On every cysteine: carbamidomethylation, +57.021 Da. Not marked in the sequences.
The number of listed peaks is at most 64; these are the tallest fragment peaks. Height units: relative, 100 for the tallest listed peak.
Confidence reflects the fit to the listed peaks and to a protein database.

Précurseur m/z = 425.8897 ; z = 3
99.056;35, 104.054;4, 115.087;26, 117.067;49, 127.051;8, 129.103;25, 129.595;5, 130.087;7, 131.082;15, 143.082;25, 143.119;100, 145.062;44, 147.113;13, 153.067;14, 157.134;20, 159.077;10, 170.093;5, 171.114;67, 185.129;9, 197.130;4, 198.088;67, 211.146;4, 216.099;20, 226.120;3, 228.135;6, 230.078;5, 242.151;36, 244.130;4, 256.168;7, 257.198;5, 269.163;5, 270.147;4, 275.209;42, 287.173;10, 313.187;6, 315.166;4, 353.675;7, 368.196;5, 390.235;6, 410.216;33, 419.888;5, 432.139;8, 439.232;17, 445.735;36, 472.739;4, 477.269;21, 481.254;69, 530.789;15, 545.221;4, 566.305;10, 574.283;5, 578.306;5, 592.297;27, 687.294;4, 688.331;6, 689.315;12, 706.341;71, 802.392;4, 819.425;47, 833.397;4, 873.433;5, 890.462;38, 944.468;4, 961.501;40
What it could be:
1. GSAVAALNDSDKK	99%
PTMs: none; Molecular formula: C52H90N16O21; Calculated monoisotopic mass: 1274.6466 Da; Bonds covered: 11 of 12; Observed mass: 1274.647 Da; Residues the ladder does not order: G1-S2
Interpreted peaks:
* 115.087 = internal AA-28
* 117.067 = a2
* 127.051 = b2-18
* 129.103 = y1-18
* 129.595 = y2-17^2
* 130.087 = y1-17
* 131.082 = internal SA-28
* 143.082 = internal AA
* 143.119 = internal AV-28
* 145.062 = b2
* 147.113 = y1
* 157.134 = internal AL-28
* 159.077 = internal SA
* 171.114 = internal AV
* 185.129 = internal AL
* 198.088 = b3-18
* 216.099 = b3
* 228.135 = internal LN
* 230.078 = internal ND
* 242.151 = internal AVA
* 244.130 = internal DK
* 256.168 = internal AAL
* 257.198 = y2-18
* 275.209 = y2
* 287.173 = a4
* 313.187 = internal AVAA
* 315.166 = b4
* 353.675 = y6^2
* 368.196 = b5-18
* 390.235 = y3
* 410.216 = y7^2
* 419.888 = prec-18^3
* 432.139 = internal NDSD
* 439.232 = b6-18
* 445.735 = y8^2
* 472.739 = y9-17^2
* 477.269 = y4
* 481.254 = y9^2
* 530.789 = y10^2
* 566.305 = y11^2
* 574.283 = y5-18
* 592.297 = y5
* 688.331 = y6-18
* 689.315 = y6-17
* 706.341 = y6
* 802.392 = y7-17
* 819.425 = y7
* 873.433 = y8-17
* 890.462 = y8
* 944.468 = y9-17
* 961.501 = y9

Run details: Peptides were produced with trypsin as the protease. MS used: Q Exactive.